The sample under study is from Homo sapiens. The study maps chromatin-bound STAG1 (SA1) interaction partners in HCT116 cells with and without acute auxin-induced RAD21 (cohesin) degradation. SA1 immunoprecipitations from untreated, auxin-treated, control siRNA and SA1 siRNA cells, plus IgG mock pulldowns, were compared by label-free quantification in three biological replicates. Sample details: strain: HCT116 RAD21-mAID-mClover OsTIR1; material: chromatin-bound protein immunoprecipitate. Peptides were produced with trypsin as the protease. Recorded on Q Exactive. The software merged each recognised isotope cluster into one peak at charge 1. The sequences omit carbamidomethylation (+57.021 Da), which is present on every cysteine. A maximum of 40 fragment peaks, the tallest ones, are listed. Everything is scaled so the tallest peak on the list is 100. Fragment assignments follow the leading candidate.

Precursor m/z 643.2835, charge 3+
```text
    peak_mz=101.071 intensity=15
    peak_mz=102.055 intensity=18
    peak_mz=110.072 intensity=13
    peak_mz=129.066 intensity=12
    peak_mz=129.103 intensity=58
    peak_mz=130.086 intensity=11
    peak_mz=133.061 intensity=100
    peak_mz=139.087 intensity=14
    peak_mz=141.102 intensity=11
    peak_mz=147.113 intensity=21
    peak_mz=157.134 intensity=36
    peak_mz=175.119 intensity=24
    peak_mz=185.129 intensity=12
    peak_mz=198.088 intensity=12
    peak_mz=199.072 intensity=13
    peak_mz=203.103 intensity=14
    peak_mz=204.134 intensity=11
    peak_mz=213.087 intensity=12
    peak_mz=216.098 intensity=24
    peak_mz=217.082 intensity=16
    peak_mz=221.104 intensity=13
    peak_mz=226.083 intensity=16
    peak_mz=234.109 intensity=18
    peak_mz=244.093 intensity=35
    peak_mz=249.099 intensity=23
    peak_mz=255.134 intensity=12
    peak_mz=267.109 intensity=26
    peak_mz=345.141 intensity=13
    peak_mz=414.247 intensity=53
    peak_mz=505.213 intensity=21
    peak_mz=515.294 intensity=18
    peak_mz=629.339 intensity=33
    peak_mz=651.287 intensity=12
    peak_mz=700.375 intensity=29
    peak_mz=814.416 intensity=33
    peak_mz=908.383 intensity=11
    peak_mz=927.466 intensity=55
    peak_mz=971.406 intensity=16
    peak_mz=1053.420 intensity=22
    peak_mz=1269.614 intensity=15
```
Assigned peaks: 133.061 y(1); 234.109 y(2); 267.109 b(2); 198.088 b(4)²⁺; 651.287 b(7); 908.383 b(10); 216.098 y(2)-H2O; 217.082 y(2)-NH3; 249.099 b(2)-H2O; 505.213 b(5)-H2O; 102.055 a(1); 226.083 int(GEG-H2O); 244.093 int(GEG); 101.071 Q immonium; 110.072 H immonium
Peptide: EHGAQAGEGALKDSNNDTN
Est. probability: 90%
Chemical formula: C75H118N26O34 | Monoisotopic mass: 1926.8304 Da | Mass error: -0.9 ppm | Backbone bonds with an ion: 6 of 18 | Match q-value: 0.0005 | Order not shown by the fragments: E1-H2, G3-A4, Q5-G7, E8-A10, L11-D17